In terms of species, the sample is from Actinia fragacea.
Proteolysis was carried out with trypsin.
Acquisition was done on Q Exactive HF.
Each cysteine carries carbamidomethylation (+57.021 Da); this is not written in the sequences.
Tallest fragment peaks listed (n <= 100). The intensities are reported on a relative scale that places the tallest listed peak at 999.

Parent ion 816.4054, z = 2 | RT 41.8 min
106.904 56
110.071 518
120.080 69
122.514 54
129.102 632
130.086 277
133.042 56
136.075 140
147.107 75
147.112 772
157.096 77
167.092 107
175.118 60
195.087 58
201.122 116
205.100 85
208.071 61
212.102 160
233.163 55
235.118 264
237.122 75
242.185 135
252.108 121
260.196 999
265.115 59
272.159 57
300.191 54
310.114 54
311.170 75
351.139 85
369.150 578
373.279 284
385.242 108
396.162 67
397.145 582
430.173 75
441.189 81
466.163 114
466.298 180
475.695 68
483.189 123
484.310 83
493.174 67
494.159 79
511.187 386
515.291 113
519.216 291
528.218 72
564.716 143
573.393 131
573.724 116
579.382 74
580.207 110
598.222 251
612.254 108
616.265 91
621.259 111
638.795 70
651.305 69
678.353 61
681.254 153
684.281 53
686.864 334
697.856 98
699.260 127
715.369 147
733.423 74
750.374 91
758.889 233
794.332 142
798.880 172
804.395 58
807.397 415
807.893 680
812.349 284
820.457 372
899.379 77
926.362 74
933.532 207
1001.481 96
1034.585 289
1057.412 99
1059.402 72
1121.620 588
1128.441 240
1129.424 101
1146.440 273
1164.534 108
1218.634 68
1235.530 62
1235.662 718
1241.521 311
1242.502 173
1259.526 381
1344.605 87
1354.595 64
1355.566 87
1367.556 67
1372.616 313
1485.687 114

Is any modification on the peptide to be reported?
The answer is no.

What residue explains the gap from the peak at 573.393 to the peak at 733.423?
The gap comes to 160.030. The residue that fits is cysteine (C) with carbamidomethylation, residue mass 160.031.

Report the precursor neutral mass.
1630.796 Da, i.e. (m/z − 1.00728) × 2.

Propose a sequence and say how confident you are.
DSGHNSTLSCSLILK
Confidence: 99%

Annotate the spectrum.
260.196 is y2, 147.112 is y1, 1235.662 is y11, 807.893 is prec-NH3²⁺, 129.102 is y1-H2O, 1121.620 is y10, 397.145 is b4, 369.150 is a4, 110.071 is imm(H), 807.397 is prec-H2O²⁺, 511.187 is b5, 1259.526 is b12, 820.457 is y7, 686.864 is y12²⁺, 1372.616 is b13, 1241.521 is b12-H2O, 1034.585 is y9, 373.279 is y3, 812.349 is b8, 130.086 is y1-NH3, 1146.440 is b11, 598.222 is b6, 1128.441 is b11-H2O, 758.889 is y14²⁺, 933.532 is y8, 1242.502 is b12-NH3, 681.254 is b7-H2O, 715.369 is y13²⁺, 564.716 is b11-H2O²⁺, 794.332 is b8-H2O, 242.185 is y2-H2O, 573.393 is y5, 699.260 is b7, 483.189 is a5, 252.108 is internal HN, 573.724 is b11²⁺, 201.122 is internal LS, 1485.687 is b14, 621.259 is b12-H2O²⁺, 580.207 is b6-H2O, 167.092 is internal GH-CO, 1129.424 is b11-NH3, 750.374 is y14-NH3²⁺, 1344.605 is a13, 1355.566 is b13-NH3, 441.189 is b9-H2O²⁺, 494.159 is b5-NH3, 899.379 is b9, 733.423 is y6, 1059.402 is b10, 1218.634 is y11-NH3, 493.174 is b5-H2O, 396.162 is internal SGHN, 1354.595 is b13-H2O, 678.353 is y12-NH3²⁺, 195.087 is internal GH, 133.042 is imm(C(cam))

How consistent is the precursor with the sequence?
Theoretical m/z = 816.4065, thus error = -1.4 ppm.

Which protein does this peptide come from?
Extended synaptotagmin-2-A-like isoform X1 (LOC116301742, A0A6P8IIN0, Actinia tenebrosa), residues 567 to 581.

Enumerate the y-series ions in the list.
y1, y2, y3, y5, y6, y7, y8, y9, y10, y11, y12, y13 and y14.

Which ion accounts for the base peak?
The peak at m/z 260.196 is the ion y2, which here means the last 2 residues (LK), charge 1+.